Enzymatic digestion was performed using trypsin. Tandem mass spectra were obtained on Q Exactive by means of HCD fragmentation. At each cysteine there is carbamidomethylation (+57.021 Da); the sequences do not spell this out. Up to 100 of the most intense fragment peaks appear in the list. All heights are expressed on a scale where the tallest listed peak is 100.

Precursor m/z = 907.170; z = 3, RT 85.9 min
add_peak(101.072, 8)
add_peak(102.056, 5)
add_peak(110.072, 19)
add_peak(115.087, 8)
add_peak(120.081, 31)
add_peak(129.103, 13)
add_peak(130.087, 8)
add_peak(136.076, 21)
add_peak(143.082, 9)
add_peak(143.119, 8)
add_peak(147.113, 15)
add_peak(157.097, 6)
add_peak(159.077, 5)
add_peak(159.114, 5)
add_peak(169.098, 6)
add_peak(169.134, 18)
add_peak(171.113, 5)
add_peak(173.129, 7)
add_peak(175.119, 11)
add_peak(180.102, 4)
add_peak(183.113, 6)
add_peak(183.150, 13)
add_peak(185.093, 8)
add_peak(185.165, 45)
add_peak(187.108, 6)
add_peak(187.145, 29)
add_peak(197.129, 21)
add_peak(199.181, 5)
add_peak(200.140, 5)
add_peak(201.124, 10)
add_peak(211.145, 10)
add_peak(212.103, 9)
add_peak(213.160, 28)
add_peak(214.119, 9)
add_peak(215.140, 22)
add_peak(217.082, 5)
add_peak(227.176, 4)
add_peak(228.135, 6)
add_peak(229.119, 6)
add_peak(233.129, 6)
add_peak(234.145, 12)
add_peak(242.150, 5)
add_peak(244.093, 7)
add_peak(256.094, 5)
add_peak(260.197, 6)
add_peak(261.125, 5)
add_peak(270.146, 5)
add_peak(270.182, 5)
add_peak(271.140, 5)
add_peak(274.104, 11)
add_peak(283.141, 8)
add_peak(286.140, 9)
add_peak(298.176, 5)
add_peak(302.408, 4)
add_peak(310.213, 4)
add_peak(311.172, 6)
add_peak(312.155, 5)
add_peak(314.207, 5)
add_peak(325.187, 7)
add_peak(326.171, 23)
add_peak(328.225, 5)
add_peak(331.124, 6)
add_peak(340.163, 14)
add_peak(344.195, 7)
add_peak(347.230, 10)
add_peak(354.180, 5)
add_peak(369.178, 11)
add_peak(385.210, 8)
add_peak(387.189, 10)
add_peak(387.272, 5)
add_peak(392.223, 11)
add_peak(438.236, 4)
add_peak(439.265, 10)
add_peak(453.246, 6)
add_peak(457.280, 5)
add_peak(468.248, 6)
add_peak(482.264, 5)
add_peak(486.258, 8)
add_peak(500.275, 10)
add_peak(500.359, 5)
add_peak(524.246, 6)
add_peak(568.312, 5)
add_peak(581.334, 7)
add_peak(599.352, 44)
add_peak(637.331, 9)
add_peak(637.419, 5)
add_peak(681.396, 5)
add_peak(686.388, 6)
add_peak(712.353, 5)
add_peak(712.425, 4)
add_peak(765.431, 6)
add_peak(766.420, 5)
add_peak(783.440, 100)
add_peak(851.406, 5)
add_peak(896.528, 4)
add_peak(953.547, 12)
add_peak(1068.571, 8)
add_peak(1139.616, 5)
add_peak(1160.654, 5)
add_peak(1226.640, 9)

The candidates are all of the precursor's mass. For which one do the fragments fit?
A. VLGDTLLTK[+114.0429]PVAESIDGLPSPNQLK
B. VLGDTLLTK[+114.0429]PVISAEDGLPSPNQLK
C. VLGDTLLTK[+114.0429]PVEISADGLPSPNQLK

C, that is, VLGDTLLTK[+114.0429]PVEISADGLPSPNQLK.

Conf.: secure
Identified fragments:
147.113: y1 +K
260.197: y2 +L
599.352: y5 +PNQ
686.388: y6 +S
783.440: y7 +P
392.223: y7(2+)
896.528: y8 +L
953.547: y9 +G
1068.571: y10 +D
1139.616: y11 +A
1226.640: y12 +S
213.160: b2 +VL
270.182: b3 +G
385.210: b4 +D
486.258: b5 +T
712.425: b7 +LL
129.103: y1-18
130.087: y1-17
765.431: y7-18
766.420: y7-17
468.248: b5-18
581.334: b6-18
185.165: a2
244.093: internal ADG
256.094: internal GDT-18
274.104: internal GDT
286.140: internal LGD
298.176: internal LPS
310.213: internal TLL-18
326.171: internal PVE
328.225: internal TLL
331.124: internal SADG
340.163: internal PNQ
387.189: internal LGDT
439.265: internal K[+114.0429]PV
453.246: internal PNQL
457.280: internal LTK[+114.0429]
524.246: internal PSPNQ
568.312: internal K[+114.0429]PVE
637.331: internal PSPNQL
101.072: Imm-Q
102.056: Imm-E